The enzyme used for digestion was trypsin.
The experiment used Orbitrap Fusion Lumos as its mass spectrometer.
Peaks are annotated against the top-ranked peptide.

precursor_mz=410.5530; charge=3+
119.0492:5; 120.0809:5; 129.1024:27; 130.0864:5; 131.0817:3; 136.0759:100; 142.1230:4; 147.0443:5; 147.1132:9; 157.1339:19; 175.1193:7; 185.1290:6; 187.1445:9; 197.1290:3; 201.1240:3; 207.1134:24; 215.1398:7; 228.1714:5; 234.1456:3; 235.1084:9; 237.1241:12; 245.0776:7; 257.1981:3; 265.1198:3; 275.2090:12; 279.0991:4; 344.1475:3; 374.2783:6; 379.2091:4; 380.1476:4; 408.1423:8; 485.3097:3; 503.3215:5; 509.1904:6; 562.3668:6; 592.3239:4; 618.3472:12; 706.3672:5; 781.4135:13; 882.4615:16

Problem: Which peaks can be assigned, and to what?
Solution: y1 +K 147.1132; y2 +K 275.2090; y3 +V 374.2783; y4 +E 503.3215; y5 +N(+0.98) 618.3472; y6 +Y 781.4135; y7 +T 882.4615; b2 +YA 235.1084; y1-18 129.1024; y1-17 130.0864; y2-18 257.1981; y4-18 485.3097; a2 207.1134; internal AL-28 157.1339; internal AL 185.1290; internal LT-28 187.1445; internal LT-18 197.1290; internal LT 215.1398; internal VK 228.1714; internal TY-28 237.1241; internal N(+0.98)E 245.0776; internal TY 265.1198; internal YN(+0.98) 279.0991; internal N(+0.98)EV 344.1475; internal TYN(+0.98) 380.1476; internal YN(+0.98)E 408.1423; internal TYN(+0.98)E 509.1904; Imm-Y 136.0759

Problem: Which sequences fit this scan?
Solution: YALTYN(+0.98)EVKK
How sure: 99%

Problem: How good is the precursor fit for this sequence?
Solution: Calculated m/z: 410.5519; error: +2.6 ppm.

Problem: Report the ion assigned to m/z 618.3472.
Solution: m/z 618.3472 is assigned as y5, that is, the last 5 residues (NEVKK), charge 1+.

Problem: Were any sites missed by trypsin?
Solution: 1, C-terminal to K9.